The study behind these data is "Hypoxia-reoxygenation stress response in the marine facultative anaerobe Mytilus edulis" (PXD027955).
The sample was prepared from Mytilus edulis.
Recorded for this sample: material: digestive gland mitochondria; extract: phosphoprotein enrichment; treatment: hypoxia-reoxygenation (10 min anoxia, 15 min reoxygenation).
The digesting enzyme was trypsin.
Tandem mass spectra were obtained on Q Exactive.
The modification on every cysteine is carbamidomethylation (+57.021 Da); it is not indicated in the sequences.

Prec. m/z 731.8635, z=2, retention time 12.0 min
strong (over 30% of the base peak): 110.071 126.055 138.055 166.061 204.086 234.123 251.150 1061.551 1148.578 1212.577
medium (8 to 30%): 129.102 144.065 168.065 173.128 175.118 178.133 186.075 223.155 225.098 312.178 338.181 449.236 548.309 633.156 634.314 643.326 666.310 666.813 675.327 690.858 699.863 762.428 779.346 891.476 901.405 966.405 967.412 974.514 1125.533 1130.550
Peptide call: LHSSM[Oxidation]ETLVHHR
Match probability: 0.99
Could also be: none in contention
Modified residues: oxidation on M5 | Elemental formula: C61H99N21O19S | Matched intensity: 57% | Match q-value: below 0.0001 | Observed mass: 1461.712 Da
Matched peaks:
H immonium	110.071
y1	175.118
a2	223.155
b2	251.150
y2	312.178
b3	338.181
y3	449.236
y4	548.309
y11-CH4SO^2	643.326
y11-H2O^2	666.310
y11-NH3^2	666.813
y11^2	675.327
precursor-CH4SO^2	699.863
y6	762.428
y7	891.476
y8-CH4SO	974.514
y9-CH4SO	1061.551
y9	1125.533
y10-CH4SO	1148.578
y10	1212.577